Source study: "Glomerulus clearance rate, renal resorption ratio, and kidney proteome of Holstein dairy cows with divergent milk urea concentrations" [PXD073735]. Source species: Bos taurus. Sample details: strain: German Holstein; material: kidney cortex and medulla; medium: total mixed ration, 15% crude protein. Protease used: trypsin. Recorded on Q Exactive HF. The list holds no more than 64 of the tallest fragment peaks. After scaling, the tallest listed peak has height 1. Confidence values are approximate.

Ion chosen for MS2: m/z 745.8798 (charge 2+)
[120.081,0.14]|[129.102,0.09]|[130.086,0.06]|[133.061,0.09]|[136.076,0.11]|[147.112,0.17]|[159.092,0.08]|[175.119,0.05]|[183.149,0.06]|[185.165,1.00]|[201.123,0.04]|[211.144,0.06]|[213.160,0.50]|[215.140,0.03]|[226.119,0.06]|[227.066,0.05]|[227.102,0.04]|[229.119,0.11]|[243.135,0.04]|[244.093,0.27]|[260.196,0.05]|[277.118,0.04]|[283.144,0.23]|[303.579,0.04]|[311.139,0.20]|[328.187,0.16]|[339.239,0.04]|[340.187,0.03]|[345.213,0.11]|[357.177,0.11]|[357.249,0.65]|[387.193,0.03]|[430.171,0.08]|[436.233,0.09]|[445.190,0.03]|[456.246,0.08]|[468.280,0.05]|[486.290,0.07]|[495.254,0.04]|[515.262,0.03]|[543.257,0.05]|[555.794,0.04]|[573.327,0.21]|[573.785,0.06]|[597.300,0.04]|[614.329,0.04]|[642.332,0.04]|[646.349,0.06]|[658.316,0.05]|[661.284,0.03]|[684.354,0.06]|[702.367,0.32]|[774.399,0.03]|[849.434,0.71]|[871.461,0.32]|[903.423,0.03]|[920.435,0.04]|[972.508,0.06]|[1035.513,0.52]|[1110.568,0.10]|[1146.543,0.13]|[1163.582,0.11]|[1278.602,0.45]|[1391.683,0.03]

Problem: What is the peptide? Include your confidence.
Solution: VLDQWFESEPLK [0.99]

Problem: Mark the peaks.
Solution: y1 = 147.112, y2 = 260.196, y3 = 357.249, y4 = 486.290, y5 = 573.327, y6 = 702.367, y7 = 849.434, y8 = 1035.513, y9 = 1163.582, y10 = 1278.602, y11 = 1391.683, b2 = 213.160, b3 = 328.187, b4 = 456.246, b5 = 642.332, y1-H2O = 129.102, y1-NH3 = 130.086, y3-H2O = 339.239, y4-H2O = 468.280, y6-H2O = 684.354, y9-NH3 = 1146.543, y9-NH3^2 = 573.785, a2 = 185.165, a5 = 614.329, int PL-CO = 183.149, int LD-CO = 201.123, int PL = 211.144, int EP = 227.102, int LD = 229.119, int DQ = 244.093, int FE = 277.118, int EPL = 340.187, int LDQ = 357.177, int DQW = 430.171, int LDQW = 543.257, immonium F = 120.081, immonium W = 159.092
Another precursor seems to contribute: QYLSGELEVELTPQGTLAER [z=3] - y1 = 175.119, y6 = 646.349, y8 = 871.461, b8 = 920.435, y9 = 972.508